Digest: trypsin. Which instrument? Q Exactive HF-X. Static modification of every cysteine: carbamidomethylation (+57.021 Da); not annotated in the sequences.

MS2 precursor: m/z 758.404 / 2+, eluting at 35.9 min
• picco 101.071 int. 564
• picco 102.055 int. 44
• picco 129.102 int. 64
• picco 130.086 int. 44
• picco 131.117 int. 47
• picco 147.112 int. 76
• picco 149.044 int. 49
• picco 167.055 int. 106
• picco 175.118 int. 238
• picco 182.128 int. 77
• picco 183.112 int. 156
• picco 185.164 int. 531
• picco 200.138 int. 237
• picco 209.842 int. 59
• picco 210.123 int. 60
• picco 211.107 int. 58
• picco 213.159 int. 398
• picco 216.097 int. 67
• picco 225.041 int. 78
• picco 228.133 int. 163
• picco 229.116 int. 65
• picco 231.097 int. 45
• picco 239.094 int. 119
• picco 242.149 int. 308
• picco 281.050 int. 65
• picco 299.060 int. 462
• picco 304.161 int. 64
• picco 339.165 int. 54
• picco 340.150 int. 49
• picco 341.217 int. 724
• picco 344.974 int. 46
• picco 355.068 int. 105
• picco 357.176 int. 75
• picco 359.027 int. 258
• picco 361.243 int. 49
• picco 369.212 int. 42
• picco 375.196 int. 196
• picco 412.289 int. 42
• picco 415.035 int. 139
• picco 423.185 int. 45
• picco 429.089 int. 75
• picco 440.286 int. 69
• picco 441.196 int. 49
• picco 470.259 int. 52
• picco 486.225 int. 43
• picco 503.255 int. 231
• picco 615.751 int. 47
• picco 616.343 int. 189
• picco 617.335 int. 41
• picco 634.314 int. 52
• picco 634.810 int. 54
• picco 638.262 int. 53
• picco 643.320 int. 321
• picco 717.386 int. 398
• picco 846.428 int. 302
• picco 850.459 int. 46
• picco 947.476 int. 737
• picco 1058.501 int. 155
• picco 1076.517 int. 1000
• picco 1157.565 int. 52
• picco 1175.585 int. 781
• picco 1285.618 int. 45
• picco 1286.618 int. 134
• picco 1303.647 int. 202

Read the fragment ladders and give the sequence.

Precursor m/z 758.404 at 2+ works out to 1514.793 Da neutral mass.

y ladder, starting at 19.018 for water plus a proton, read from the C-terminus:
y1 175.118: +156.100 = R
y2 304.161: +129.043 = E
y3 375.196: +71.035 = A
y4 503.255: +128.059 = Q
y5 616.343: +113.088 = L/I
y6 717.386: +101.043 = T
y7 846.428: +129.042 = E
y8 947.476: +101.048 = T
y9 1076.517: +129.041 = E
y10 1175.585: +99.068 = V
y11 1303.647: +128.062 = Q
End of the y ladder to MH+: 212.15 = a gap that could be L/I + V

Series: b; read from: N-terminus; start: a proton (1.007):
b2 213.159: +212.152 = a gap that could be L/I + V
b3 341.217: +128.058 = Q
b4 440.286: +99.069 = V

Combined: (212.152 Da)QVETETLQAER. These steps give only the mass of each gap. Leu and Ile weigh the same, so both are written L.

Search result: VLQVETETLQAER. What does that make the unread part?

VL weighs 212.152, for the gap of 212.152.
Whole peptide: calculated 1514.794 Da, measured 1514.793.

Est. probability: 99%
Peak identities: 175.118 y1, 304.161 y2, 375.196 y3, 503.255 y4, 616.343 y5, 717.386 y6, 846.428 y7, 947.476 y8, 1076.517 y9, 1175.585 y10, 1303.647 y11, 213.159 b2, 341.217 b3, 440.286 b4, 486.225 y4-NH3, 1058.501 y9-H2O, 1157.565 y10-H2O, 1286.618 y11-NH3, 643.320 y11-H2O^2+, 185.164 a2, 412.289 a4, 200.138 QV-CO internal, 211.107 VE-H2O internal, 228.133 QV internal, 229.116 VE internal, 231.097 ET internal, 242.149 LQ internal, 339.165 QVE-H2O internal, 357.176 QVE internal, 470.259 LQVE internal, 101.071 imm(Q), 102.055 imm(E)